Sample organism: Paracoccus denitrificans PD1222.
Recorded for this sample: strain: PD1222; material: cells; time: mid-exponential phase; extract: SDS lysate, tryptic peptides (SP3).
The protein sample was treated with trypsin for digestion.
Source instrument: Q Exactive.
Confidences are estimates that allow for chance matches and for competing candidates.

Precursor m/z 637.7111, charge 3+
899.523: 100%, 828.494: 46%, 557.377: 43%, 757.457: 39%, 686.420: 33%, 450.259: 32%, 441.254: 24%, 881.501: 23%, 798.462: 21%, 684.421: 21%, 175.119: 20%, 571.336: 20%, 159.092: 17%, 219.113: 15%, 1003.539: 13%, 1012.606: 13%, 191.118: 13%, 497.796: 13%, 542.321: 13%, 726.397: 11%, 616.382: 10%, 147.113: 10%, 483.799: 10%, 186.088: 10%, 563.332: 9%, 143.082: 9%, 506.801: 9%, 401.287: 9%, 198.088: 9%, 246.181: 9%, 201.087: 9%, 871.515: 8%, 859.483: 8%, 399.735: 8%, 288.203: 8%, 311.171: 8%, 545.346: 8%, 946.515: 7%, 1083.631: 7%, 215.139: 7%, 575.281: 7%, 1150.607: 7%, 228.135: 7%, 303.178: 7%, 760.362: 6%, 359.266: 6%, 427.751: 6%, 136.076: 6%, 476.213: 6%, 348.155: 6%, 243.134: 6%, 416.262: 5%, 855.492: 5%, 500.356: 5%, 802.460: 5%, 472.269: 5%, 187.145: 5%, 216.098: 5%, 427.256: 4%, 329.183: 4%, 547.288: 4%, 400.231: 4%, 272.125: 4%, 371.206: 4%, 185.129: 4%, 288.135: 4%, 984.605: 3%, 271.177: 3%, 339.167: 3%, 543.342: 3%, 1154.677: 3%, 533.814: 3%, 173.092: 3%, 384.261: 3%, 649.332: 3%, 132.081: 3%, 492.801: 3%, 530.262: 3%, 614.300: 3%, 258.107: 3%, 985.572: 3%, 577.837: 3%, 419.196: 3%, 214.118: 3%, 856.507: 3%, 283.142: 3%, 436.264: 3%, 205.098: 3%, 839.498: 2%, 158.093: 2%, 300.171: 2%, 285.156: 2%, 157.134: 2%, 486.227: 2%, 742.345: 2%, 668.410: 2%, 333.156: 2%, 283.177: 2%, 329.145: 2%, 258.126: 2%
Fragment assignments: 175.119 y(1) | 288.203 y(2) | 401.287 y(3) | 500.356 y(4) | 557.377 y(5) | 686.420 y(6) | 757.457 y(7) | 828.494 y(8) | 472.269 b(4) | 571.336 b(5) | 684.421 b(6) | 798.462 b(7) | 399.735 b(7)++ | 450.259 b(8)++ | 506.801 b(9)++ | 1083.631 b(10) | 542.321 b(10)++ | 1154.677 b(11) | 577.837 b(11)++ | 158.093 y(1)-NH3 | 271.177 y(2)-NH3 | 384.261 y(3)-NH3 | 668.410 y(6)-H2O | 881.501 b(8)-H2O | 441.254 b(8)-H2O++ | 497.796 b(9)-H2O++ | 543.342 a(5) | 143.082 int. AA | 157.134 int. LA-CO | 173.092 int. AE-CO | 185.129 int. LA | 187.145 int. TL-CO | 198.088 int. NT-H2O | 201.087 int. AE | 214.118 int. AAA | 215.139 int. TL | 216.098 int. NT | 228.135 int. LN | 258.107 int. AEG | 272.125 int. AAE | 311.171 int. LNT-H2O | 329.145 int. AAEG | 329.183 int. LNT
Best hit: RPFAVLNTLAAAEGVLIR (very strong, 99%)
Monoisotopic mass: 1910.1102 Da
Mass error: +0.7 ppm
Share of listed intensity explained: 54%
Cleavages seen: 14 of 17
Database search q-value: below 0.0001
Precursor neutral mass: 1910.111 Da
Residues the ladder does not order: R1-A4
Probable co-eluting peptide: FAEAGVGQFGSGWAWLVK, charge 3, m/z 637.32; its peaks: 147.113 y(1) | 219.113 b(2) | 246.181 y(2) | 348.155 b(3) | 359.266 y(3) | 419.196 b(4) | 476.213 b(5) | 545.346 y(4) | 575.281 b(6) | 616.382 y(5) | 760.362 b(8) | 802.460 y(6) | 859.483 y(7) | 946.515 y(8) | 1003.539 y(9) | 1150.607 y(10)